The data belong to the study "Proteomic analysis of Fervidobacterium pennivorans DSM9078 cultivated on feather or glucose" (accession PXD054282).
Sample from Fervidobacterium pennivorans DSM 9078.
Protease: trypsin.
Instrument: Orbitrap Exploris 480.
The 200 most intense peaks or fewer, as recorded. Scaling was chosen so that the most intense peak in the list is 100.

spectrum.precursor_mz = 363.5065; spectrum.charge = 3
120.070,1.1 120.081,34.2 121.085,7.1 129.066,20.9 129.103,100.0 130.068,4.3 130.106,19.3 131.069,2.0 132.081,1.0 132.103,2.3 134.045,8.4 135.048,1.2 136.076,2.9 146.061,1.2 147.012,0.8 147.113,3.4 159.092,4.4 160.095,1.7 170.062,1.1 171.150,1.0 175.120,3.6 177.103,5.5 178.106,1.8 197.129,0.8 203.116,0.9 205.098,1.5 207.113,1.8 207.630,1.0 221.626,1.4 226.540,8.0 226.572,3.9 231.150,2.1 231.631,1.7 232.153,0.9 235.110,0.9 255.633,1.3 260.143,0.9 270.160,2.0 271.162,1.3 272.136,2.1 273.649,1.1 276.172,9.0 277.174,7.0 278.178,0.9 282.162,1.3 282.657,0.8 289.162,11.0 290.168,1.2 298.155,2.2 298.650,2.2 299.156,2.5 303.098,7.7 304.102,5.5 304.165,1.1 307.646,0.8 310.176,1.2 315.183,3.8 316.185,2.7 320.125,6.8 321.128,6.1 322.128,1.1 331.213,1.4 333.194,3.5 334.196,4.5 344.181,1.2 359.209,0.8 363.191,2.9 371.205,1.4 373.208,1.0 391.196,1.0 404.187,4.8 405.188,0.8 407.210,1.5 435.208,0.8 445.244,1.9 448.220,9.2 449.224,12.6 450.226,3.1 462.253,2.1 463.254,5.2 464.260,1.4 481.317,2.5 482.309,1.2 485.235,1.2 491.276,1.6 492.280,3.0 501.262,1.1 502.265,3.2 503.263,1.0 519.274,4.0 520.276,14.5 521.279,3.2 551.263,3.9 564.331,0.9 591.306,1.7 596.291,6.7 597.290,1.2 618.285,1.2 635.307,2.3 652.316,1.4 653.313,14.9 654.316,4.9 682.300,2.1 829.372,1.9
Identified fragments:
175.120	y_1 +R
289.162	y_2 +N
404.187	y_3 +D
551.263	y_4 +F
682.300	y_5 +M
829.372	y_6 +F
260.143	b_2 +MK
407.210	b_3 +F
272.136	y_2-NH3
120.081	immonium F
121.085	immonium F M+1
290.168	y_2 M+1
405.188	y_3 M+1
Best hit: MKFMFDNR
ID confidence: 0.99
Close rivals: none
Elemental formula: C48H73N13O12S2
Explained intensity: 16%
Cleavages seen: 6 of 7
From protein: Adenosylhomocysteinase (Ferpe_0375, H9UAH2)
Protein positions: 173-180
Precursor neutral mass: 1087.498 Da